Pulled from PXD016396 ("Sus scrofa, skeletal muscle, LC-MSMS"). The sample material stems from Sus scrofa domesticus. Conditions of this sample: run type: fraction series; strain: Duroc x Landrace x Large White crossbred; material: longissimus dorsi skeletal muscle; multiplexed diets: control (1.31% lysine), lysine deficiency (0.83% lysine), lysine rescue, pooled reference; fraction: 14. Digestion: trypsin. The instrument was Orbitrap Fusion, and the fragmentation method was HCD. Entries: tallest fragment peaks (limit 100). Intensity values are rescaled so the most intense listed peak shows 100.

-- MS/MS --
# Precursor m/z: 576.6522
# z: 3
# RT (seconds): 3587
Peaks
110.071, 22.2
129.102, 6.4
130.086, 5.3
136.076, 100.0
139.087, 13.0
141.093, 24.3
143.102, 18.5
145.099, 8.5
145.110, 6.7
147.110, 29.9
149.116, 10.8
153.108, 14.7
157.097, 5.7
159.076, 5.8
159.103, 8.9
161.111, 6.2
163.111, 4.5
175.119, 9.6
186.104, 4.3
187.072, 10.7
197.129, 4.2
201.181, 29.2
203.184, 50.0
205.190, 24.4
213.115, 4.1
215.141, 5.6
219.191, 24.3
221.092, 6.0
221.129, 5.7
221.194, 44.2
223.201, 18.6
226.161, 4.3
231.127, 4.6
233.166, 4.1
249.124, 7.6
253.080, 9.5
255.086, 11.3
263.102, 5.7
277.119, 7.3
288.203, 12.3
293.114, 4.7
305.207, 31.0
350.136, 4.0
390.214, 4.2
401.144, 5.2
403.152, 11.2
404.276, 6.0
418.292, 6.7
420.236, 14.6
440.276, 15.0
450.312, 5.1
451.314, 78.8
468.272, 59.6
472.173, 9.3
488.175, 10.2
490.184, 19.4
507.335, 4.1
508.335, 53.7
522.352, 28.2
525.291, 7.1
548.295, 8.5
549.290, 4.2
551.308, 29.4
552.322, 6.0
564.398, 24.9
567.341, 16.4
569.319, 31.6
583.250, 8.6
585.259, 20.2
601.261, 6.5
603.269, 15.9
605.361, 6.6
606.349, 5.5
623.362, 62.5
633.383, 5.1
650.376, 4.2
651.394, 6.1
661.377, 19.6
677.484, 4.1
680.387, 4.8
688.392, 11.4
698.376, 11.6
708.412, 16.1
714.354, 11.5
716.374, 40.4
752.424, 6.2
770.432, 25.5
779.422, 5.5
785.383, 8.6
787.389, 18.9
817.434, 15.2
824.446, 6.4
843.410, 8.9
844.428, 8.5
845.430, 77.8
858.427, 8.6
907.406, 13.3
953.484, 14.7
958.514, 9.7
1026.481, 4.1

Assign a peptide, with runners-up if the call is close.
(itraq8)-YTFEIFDGK(itraq8)
Posterior probability: 99%

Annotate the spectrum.
451.31: y1
226.16: y1^2
508.34: y2
623.36: y3
770.43: y4
468.27: b1
569.32: b2
845.43: b4
958.51: b5
752.42: y4-H2O
551.31: b2-H2O
698.38: b3-H2O
440.28: a1
688.39: a3
817.43: a4
136.08: imm. Y

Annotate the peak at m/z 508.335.
Ion y2 is the peak at m/z 508.335: the last 2 residues (GK), charge 1+.

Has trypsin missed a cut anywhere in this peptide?
None were missed.

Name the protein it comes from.
Myomesin 2 (MYOM2, A0A8D1E6J6), residues 1323 to 1331; the same sequence is also encoded elsewhere (other genes: 1).

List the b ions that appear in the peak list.
b1, b2, b4 and b5.